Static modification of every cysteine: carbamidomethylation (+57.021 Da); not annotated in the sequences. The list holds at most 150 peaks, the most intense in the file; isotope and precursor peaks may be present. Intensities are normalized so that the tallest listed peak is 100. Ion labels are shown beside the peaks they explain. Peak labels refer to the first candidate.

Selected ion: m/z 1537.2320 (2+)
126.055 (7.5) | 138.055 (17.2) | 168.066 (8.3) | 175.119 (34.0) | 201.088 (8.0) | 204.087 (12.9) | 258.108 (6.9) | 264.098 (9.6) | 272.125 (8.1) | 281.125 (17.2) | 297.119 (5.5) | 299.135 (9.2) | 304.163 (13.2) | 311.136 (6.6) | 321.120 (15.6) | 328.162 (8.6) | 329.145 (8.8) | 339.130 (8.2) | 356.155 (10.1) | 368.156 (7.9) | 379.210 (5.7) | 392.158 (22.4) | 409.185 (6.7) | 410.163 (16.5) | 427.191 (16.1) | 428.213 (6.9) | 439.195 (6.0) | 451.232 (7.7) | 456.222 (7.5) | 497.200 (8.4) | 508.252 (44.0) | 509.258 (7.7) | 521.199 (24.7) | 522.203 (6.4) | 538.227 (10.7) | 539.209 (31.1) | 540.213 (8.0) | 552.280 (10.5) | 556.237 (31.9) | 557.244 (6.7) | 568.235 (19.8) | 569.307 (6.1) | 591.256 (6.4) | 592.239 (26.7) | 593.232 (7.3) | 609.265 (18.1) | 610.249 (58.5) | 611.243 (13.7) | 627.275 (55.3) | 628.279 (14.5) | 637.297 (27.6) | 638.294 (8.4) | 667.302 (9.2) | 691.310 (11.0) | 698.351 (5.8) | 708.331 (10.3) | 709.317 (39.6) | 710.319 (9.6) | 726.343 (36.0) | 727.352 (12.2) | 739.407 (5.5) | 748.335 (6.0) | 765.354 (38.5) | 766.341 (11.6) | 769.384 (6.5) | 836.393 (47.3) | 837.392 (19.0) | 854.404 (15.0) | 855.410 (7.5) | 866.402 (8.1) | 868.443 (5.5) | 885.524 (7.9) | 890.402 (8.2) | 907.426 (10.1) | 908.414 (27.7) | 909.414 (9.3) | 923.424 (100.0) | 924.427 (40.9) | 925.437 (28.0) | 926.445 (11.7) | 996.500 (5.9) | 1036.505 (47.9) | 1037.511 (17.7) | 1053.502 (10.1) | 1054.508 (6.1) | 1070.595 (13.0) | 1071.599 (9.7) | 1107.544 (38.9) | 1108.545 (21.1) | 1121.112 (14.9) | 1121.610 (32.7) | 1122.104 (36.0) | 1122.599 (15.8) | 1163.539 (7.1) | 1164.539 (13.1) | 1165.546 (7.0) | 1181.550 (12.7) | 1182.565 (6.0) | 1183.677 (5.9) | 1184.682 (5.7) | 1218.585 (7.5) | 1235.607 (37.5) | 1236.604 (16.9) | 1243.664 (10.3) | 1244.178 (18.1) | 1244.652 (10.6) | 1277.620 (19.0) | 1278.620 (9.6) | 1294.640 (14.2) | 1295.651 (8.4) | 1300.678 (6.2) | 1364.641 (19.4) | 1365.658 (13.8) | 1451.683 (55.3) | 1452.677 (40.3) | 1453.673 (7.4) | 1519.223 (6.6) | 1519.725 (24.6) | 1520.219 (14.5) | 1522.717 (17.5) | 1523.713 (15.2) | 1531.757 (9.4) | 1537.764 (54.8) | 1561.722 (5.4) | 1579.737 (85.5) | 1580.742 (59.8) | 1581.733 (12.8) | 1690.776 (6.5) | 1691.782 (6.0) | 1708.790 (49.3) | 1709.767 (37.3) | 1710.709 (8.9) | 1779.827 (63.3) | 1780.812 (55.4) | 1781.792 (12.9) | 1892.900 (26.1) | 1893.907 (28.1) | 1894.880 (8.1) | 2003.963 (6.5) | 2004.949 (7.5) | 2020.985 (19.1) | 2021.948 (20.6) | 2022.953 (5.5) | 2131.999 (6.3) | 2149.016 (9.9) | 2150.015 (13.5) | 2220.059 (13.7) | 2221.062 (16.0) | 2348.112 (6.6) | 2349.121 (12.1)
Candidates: no peptide assigned
Precursor neutral mass: 3072.449 Da

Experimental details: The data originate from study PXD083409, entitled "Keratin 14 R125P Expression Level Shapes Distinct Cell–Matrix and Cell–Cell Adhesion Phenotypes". Sample organism: Homo sapiens. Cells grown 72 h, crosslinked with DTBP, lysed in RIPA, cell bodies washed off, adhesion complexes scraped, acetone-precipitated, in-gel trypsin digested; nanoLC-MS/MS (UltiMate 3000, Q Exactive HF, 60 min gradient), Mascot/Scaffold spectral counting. Recorded for this sample: material: integrin adhesion complexes from keratinocytes; time: 72 h culture; extract: DTBP-crosslinked integrin adhesion complex isolation, in-gel trypsin digestion. Cleavage enzyme: trypsin. Instrument of acquisition: Q Exactive HF.